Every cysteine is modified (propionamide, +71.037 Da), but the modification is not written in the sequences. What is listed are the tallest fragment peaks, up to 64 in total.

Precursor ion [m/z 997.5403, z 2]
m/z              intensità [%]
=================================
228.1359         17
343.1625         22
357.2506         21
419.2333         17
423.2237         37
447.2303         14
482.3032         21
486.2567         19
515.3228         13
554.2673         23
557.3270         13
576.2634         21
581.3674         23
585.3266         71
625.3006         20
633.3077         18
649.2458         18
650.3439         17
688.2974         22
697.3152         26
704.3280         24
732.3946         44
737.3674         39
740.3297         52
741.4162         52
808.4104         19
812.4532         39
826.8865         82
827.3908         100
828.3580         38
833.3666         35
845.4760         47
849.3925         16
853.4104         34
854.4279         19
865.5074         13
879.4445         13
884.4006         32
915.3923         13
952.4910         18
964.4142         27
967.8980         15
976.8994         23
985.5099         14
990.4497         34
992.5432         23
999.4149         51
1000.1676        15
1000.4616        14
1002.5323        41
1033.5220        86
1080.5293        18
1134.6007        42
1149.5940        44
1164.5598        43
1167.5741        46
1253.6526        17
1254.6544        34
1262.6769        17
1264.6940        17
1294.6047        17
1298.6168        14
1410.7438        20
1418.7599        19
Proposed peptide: KEDLVFIFW(+3.99)APESAPLK, probability 90%
Modified residues: oxidation to kynurenine on W9 | Molecular formula: C96H144N20O26 | Calculated mass: 1993.0561 Da | Mass error: +5.0 ppm | Explained intensity: 25% | Cleavages seen: 9 of 16 | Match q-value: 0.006 | Residues whose order the peaks leave open: K1-L4, P11-E12, S13-A14, P15-K17
Fragment matches: y3+ at 357.25, y5+ at 515.32, y7+ at 741.42, y8+ at 812.45, y9+ at 1002.53, y10+ at 1149.59, y11+ at 1262.68, b4+ at 486.26, b5+ at 585.33, b6+ at 732.39, b7+ at 845.48, b8+ at 992.54, b10+ at 1253.65, y9-NH3+ at 985.51, a5+ at 557.33

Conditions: Sample species: Homo sapiens. Sample details: material: cerebral cortex; clinical group: chronic traumatic encephalopathy; extract: sarkosyl-insoluble fraction. Proteolytic enzyme: trypsin. Acquired on timsTOF Pro.